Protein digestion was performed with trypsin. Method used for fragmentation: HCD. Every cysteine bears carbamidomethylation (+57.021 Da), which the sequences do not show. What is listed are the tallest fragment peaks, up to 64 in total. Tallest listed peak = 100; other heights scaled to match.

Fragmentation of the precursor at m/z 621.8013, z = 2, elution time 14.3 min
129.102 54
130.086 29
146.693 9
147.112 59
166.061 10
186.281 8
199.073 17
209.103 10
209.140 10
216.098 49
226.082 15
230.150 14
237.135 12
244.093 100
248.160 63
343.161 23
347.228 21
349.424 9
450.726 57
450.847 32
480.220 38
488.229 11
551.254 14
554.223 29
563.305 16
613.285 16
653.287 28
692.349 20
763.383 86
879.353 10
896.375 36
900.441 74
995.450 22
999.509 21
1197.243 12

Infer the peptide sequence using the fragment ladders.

Neutral mass 1241.588 Da (precursor m/z 621.8013, 2+).

The y series goes from the C-terminus, and its starting value is water plus a proton (19.018):
y1 147.112: +128.094 = K
y2 248.160: +101.048 = T
y3 347.228: +99.068 = V
y5 563.305: +216.077 = possibly D + T, or E + S (order not shown)
y6 692.349: +129.044 = E
y7 763.383: +71.034 = A
y8 900.441: +137.058 = H
y9 999.509: +99.068 = V
The gap from the last y ion to the whole peptide (MH+) is 243.09, which corresponds to possibly D + Q, or E + N, or G + W (order not shown)

Stepping through the b ions from the N-terminus, beginning from a proton (1.007):
b2 244.093: +243.086 = possibly D + Q, or E + N, or G + W (order not shown)
b3 343.161: +99.068 = V
b4 480.220: +137.059 = H
b5 551.254: +71.034 = A
b? 896.375: +345.121 = an unassigned stretch
b? 995.450: +99.075 = V
Beyond the last b ion, up to the whole peptide (MH+, less water): 229.13 = possibly K + T (order not shown)

Combined: (243.086 Da)VHAE(216.077 Da)VTK. These steps give only the mass of each gap.

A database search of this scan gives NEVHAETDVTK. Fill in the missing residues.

Gap 243.086 -> NE (243.086)
Gap 216.077 -> TD (216.075)
Calculated mass 1241.589 Da; observed 1241.588 Da.

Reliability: 0.99
Peaks accounted for: 129.102 -> y1-H2O; 130.086 -> y1-NH3; 147.112 -> y1; 209.103 -> internal HA; 209.140 -> internal VH-CO; 216.098 -> a2; 226.082 -> b2-H2O; 230.150 -> y2-H2O; 237.135 -> internal VH; 244.093 -> b2; 248.160 -> y2; 343.161 -> b3; 347.228 -> y3; 450.726 -> y8^2; 480.220 -> b4; 551.254 -> b5; 563.305 -> y5; 613.285 -> prec-NH3^2; 692.349 -> y6; 763.383 -> y7; 879.353 -> b8-NH3; 896.375 -> b8; 900.441 -> y8; 995.450 -> b9; 999.509 -> y9